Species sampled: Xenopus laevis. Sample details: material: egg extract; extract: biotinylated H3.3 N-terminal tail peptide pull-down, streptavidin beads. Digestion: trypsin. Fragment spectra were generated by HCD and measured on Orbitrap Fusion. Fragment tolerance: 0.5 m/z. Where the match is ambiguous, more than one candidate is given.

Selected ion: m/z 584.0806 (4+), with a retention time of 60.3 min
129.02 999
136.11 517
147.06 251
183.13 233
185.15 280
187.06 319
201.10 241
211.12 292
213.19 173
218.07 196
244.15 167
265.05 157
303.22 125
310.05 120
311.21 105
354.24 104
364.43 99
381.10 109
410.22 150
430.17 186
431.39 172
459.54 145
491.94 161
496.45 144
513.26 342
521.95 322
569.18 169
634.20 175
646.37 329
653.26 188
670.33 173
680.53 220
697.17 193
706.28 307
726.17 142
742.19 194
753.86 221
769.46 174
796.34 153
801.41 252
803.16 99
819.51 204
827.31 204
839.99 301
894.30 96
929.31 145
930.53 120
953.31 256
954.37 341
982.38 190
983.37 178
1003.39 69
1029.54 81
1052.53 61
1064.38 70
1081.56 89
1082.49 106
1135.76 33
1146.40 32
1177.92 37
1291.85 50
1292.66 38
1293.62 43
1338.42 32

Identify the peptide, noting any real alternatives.
1. KEGGLGQMKIPLVADVQHTIAK - 99%

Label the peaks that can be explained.
y1-H2O = 129.02, y1 = 147.06, b4^2 = 187.06, y2-NH3 = 201.10, y2 = 218.07, b4-H2O = 354.24, y9^2 = 491.94, b15^3 = 513.26, b10^2 = 521.95, y5 = 569.18, y12^2 = 646.37, b7-NH3 = 653.26, b7 = 670.33, y6 = 697.17, b20^3 = 706.28, b15^2 = 769.46, y7 = 796.34, b8 = 801.41, b9 = 929.31, y9 = 982.38, y20-H2O^2 = 1029.54, y10-NH3 = 1064.38, y10 = 1081.56, y12 = 1291.85, y12+i = 1292.66